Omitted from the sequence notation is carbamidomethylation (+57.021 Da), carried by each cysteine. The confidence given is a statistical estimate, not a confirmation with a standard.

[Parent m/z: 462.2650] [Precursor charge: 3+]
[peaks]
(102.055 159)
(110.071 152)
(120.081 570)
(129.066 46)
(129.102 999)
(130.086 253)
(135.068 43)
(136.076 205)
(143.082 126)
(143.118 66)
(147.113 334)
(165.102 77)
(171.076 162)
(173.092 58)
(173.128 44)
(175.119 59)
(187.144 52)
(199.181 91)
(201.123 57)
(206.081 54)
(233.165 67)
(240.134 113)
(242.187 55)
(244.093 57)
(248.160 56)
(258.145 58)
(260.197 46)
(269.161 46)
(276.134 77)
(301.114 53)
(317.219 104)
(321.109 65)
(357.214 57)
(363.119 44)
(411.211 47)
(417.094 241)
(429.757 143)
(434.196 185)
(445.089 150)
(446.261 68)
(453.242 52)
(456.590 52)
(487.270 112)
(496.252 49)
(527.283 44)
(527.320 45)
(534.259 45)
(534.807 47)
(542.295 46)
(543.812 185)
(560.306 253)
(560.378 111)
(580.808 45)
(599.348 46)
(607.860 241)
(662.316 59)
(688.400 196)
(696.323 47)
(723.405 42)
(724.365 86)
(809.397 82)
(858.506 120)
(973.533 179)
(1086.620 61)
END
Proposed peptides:
* (+42.01)-QKLDGLKNEGLK: 0.99
Mods: acetylation on the N-terminus
Elemental formula: C60H105N17O20
Monoisotopic mass: 1383.7722 Da
Error: +0.7 ppm
Intensity explained: 54%
Order not shown by the fragments: G5-L6
Peak labels: 147.113 -> y1; 260.197 -> y2; 317.219 -> y3; 446.261 -> y4; 560.306 -> y5; 688.400 -> y6; 858.506 -> y8; 429.757 -> y8²⁺; 973.533 -> y9; 487.270 -> y9²⁺; 1086.620 -> y10; 543.812 -> y10²⁺; 607.860 -> y11²⁺; 171.076 -> b1; 527.283 -> b4; 129.102 -> y1-H2O; 130.086 -> y1-NH3; 242.187 -> y2-H2O; 542.295 -> y5-H2O; 599.348 -> y11-NH3²⁺; 143.082 -> a1; 456.590 -> parent-NH3³⁺; 301.114 -> NEG internal; 357.214 -> KLD internal; 102.055 -> immonium E

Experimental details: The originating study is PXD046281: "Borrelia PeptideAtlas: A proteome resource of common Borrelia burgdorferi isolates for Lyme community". Origin (species): Borreliella burgdorferi. Sample details: run type: fraction series; strain: B31-5A4; extract: total proteome, high pH reversed-phase fractionation; fraction: fraction 1.